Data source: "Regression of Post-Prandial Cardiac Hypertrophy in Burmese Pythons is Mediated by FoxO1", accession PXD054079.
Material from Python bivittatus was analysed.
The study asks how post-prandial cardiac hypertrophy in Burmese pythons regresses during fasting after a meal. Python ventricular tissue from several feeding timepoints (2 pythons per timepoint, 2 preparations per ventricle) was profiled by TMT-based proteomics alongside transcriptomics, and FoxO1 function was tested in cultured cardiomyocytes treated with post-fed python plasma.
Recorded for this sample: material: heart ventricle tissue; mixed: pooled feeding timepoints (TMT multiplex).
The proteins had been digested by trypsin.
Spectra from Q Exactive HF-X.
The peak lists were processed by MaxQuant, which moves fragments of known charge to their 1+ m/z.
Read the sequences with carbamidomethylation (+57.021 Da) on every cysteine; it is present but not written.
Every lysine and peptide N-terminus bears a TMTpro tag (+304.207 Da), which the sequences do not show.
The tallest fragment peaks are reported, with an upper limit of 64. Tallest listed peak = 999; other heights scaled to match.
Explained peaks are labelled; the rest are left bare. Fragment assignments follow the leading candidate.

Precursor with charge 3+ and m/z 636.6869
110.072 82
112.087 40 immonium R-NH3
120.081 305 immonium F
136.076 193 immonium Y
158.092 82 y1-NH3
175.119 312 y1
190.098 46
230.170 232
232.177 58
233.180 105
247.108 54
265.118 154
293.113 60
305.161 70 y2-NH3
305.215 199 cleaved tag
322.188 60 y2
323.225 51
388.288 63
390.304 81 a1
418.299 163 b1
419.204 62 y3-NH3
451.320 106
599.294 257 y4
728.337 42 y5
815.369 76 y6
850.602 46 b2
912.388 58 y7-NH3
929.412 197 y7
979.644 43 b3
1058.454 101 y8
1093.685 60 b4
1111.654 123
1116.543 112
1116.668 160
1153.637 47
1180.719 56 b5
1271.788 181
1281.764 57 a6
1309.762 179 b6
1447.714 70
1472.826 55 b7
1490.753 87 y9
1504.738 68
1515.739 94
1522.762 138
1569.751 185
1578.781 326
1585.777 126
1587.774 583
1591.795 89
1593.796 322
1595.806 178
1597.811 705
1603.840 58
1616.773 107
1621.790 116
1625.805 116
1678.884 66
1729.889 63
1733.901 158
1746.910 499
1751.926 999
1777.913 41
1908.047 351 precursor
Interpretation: LKENSEYNFR
Confidence: confident
PTMs: only the fixed ones; Elemental formula: C73[13C]14H136N18[15N]4O25; Theoretical neutral mass: 1907.0398 Da; Error: -0.5 ppm; Bonds covered: 9 of 9; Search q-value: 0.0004; Taxon: Python bivittatus; Measured neutral mass: 1907.039 Da